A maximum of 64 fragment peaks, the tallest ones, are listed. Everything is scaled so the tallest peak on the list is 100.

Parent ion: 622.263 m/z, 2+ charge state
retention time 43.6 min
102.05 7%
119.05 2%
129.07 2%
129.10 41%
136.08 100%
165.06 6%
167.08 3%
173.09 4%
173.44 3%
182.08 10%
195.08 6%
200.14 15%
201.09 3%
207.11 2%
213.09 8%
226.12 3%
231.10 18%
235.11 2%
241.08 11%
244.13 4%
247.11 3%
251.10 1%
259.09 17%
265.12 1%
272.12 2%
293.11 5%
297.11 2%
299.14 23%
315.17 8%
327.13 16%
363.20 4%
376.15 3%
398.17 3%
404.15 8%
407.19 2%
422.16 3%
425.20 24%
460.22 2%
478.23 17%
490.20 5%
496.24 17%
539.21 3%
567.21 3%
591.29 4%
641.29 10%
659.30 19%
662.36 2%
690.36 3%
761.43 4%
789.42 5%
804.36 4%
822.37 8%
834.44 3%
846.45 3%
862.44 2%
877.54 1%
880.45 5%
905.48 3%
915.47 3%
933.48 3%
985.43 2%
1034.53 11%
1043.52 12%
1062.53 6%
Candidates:
- EEYYYAKDY (99%)
PTMs: none; Intensity explained: 68%; Bonds covered: 7 of 8; From protein: Trafficking protein particle complex subunit 11 (TRAPPC11, Q7Z392); Precursor neutral mass: 1242.511 Da
Matched peaks:
  136.08 imm Y
  182.08 y1
  200.14 int(AK)
  207.11 int(YA-CO)
  231.10 a2
  235.11 int(YA)
  241.08 b2-H2O
  244.13 int(KD)
  259.09 b2
  265.12 int(EY-CO)
  293.11 int(EY)
  297.11 y2
  299.14 int(YY-CO)
  315.17 int(AKD)
  327.13 int(YY)
  363.20 int(YAK)
  398.17 int(YYA)
  404.15 b3-H2O
  407.19 y3-H2O
  422.16 b3
  425.20 y3
  478.23 y4-H2O
  490.20 int(YYY)
  496.24 y4
  567.21 b4-H2O
  641.29 y5-H2O
  659.30 y5
  804.36 y6-H2O
  822.37 y6
  985.43 y7
Probable second peptide in the scan: AEYARVVGSEY/2 at m/z 622.30, with b2 201.09, b5 591.29, b6 690.36, b7 789.42, b8 846.45, y8 880.45, b9 933.48, y9 1043.52

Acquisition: Taxonomy: Homo sapiens. Undigested sample; no protease applied. Tandem mass spectra were obtained on Orbitrap Fusion.